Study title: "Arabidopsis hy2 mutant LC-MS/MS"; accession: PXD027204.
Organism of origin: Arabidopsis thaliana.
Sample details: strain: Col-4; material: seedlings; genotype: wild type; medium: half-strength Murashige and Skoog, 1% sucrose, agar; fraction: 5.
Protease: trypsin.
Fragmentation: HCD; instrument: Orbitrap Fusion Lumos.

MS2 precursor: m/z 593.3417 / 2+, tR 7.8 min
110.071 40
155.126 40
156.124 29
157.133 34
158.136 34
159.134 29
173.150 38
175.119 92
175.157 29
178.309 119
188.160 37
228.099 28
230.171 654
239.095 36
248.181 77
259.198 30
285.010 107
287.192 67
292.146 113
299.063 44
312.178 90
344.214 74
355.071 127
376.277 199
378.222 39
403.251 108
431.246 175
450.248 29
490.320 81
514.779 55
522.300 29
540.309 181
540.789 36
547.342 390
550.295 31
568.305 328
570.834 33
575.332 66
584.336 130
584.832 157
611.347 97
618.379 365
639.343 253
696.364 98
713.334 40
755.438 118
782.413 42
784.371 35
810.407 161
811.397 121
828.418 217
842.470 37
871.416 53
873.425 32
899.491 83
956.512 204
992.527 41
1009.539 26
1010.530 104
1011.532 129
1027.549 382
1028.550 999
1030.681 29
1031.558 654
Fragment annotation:
mz,ion
376.277,y1+ +K[+229.1629]
490.320,y2+ +N
547.342,y3+ +G
618.379,y4+ +A
755.438,y5+ +H
378.222,y5++
842.470,y6+ +S
899.491,y7+ +G
450.248,y7++
287.192,b1+ +[+229.1629]-G
344.214,b2+ +G
431.246,b3+ +S
568.305,b4+ +H
639.343,b5+ +A
696.364,b6+ +G
810.407,b7+ +N
550.295,b4-H2O+
259.198,a1+
403.251,a3+
540.309,a4+
611.347,a5+
782.413,a7+
584.336,precursor-H2O++
584.832,precursor-NH3++
110.071,Imm-H
230.171,cleaved tag
Best match: [+229.1629]-GGSHAGNK[+229.1629] [confident]
PTMs: a TMT 6/10/11-plex tag on the N-terminus and a TMT 6/10/11-plex tag on K8
Calculated mass: 1184.6668 Da
Precursor error: +1.8 ppm
Share of listed intensity explained: 47%
Backbone bonds with an ion: 7 of 7
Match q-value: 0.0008
Measured neutral mass: 1184.669 Da
Cleavage: one end was not made by the enzyme
Order not shown by the fragments: none